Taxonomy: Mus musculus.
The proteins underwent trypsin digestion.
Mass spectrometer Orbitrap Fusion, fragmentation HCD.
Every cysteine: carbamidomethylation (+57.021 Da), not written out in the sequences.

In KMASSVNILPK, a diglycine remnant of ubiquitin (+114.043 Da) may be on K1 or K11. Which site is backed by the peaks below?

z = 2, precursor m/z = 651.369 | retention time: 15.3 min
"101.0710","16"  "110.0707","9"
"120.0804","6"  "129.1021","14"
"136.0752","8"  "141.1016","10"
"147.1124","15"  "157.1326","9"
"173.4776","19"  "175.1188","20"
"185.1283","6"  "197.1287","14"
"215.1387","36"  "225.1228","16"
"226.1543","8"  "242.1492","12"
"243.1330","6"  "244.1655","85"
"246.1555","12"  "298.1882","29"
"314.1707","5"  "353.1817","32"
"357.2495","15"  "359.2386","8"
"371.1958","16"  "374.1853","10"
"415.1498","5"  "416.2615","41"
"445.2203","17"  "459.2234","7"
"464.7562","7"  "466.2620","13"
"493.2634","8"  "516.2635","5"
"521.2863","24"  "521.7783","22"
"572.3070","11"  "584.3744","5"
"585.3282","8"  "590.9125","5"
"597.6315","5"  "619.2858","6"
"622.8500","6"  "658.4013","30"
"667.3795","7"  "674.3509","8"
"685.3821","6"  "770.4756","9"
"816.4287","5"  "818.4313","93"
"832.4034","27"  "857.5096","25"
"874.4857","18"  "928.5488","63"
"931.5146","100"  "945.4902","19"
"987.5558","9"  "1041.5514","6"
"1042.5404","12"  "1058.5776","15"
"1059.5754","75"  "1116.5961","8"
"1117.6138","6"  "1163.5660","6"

K1 carries the modification: K(gg)MASSVNILPK. K1, not K11, is consistent with y2 at 244.1655, y9 at 928.5488 and y10 at 1059.5754.

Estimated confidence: high
Explained peaks: 244.1655: y2, 1059.5754: y10, 928.5488: y9, 832.4034: b7, 857.5096: y8, 521.2863: y10-H2O++, 521.7783: y10-NH3++, 945.4902: b8, 445.2203: b3, 1058.5776: b9, 147.1124: y1, 357.2495: y3, 129.1021: y1-H2O, 374.1853: b2, 770.4756: y7, 226.1543: y2-H2O, 619.2858: b5, 1041.5514: b9-NH3, 584.3744: y5